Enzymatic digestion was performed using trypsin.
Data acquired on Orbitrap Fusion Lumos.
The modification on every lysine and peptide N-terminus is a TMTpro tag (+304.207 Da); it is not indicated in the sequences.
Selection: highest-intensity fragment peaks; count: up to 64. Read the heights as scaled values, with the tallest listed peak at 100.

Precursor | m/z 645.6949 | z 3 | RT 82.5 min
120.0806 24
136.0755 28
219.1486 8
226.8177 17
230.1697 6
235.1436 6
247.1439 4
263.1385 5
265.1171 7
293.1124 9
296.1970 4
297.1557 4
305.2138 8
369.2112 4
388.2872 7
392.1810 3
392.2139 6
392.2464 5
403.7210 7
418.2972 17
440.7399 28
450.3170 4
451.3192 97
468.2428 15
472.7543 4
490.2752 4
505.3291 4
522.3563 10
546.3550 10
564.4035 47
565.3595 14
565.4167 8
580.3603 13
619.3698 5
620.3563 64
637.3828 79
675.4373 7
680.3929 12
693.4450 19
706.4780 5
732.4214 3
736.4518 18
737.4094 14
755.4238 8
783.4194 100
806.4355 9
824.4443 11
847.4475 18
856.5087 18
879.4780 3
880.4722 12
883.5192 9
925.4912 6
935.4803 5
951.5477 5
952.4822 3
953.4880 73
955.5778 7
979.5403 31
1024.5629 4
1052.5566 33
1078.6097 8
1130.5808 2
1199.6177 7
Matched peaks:
y1: 451.32
y2: 580.36
y3: 637.38
y4: 736.45
y5: 883.52
b1: 418.30
b3: 680.39
b4: 737.41
b5: 824.44
b6: 953.49
b7: 1052.56
b8: 1199.62
y3-H2O: 619.37
y3-NH3: 620.36
b5-H2O: 806.44
b6-H2O: 935.48
a6: 925.49
a7: 1024.56
VF-CO internal: 219.15
VF internal: 247.14
immonium F: 120.08
whole tag: 305.21
Best hit: LFN[Deamidated]GSEVFVGEK, 0.99
Precursor mass error: -0.9 ppm; Intensity explained: 50%; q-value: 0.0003; Observed mass: 1934.063 Da